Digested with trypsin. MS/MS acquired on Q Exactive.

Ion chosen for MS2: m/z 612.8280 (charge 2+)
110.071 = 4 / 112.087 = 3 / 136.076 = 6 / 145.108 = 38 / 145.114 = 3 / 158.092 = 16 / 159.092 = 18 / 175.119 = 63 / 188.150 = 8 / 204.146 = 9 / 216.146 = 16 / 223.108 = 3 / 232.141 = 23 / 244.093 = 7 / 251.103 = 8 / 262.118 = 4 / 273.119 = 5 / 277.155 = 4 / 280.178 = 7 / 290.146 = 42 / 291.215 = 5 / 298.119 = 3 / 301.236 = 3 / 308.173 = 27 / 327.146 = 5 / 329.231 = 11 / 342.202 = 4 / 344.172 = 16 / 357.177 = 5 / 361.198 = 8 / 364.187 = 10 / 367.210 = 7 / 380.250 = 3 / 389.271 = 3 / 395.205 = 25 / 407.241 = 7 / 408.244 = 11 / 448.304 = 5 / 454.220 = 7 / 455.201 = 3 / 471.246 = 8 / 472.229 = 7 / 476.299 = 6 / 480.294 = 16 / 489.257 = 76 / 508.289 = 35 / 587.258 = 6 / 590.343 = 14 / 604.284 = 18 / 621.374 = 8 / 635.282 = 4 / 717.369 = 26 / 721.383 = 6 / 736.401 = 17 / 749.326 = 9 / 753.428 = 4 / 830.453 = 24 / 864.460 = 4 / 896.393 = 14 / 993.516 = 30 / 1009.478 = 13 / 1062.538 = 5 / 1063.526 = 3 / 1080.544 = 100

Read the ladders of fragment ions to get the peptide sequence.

The precursor m/z of 612.8280 at charge 2+ translates to a neutral mass of 1223.641 Da.

y ions: C-terminus first, starting mass water plus a proton (19.018):
y1 175.119: +156.101 = R
y2 361.198: +186.079 = W
y3 489.257: +128.059 = Q
y4 604.284: +115.027 = D
y5 717.369: +113.085 = L/I
y6 830.453: +113.084 = L/I
y7 993.516: +163.063 = Y
From the last y ion to the intact peptide (MH+): 231.13 = S with the terminal +144.10

b series (read from the N-terminus; start 1.007, a proton):
b1 232.141: +231.134 = S with the terminal +144.10
b2 395.205: +163.064 = Y
b3 508.289: +113.084 = L/I
b4 621.374: +113.085 = L/I
b5 736.401: +115.027 = D
b6 864.460: +128.059 = Q
Subtract the last b ion from the whole peptide (MH+, less water): 342.18 = a mass that would fit R + W

The peptide matched here is [+144.1021]-SYLIDQWR; its mass is calculated as 1223.642 Da. Caveat: nothing in these steps tells L from I.

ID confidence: very strong, 99%
Fragment ions:
- y3, 489.26
- y1, 175.12
- whole tag, 145.11
- b3, 508.29
- y7, 993.52
- y5, 717.37
- b2, 395.21
- y6, 830.45
- b1, 232.14
- y4, 604.28
- W immonium, 159.09
- b5, 736.40
- y2-17, 344.17
- y1-17, 158.09
- a3, 480.29
- a1, 204.15
- y2, 361.20
- y3-18, 471.25
- b4, 621.37
- y3-17, 472.23
- a2, 367.21
- int. DQ, 244.09
- Y immonium, 136.08
- y4-17, 587.26
- int. IDQ, 357.18
- int. YL, 277.16
- b6, 864.46
- int. LID, 342.20
- R-17 immonium, 112.09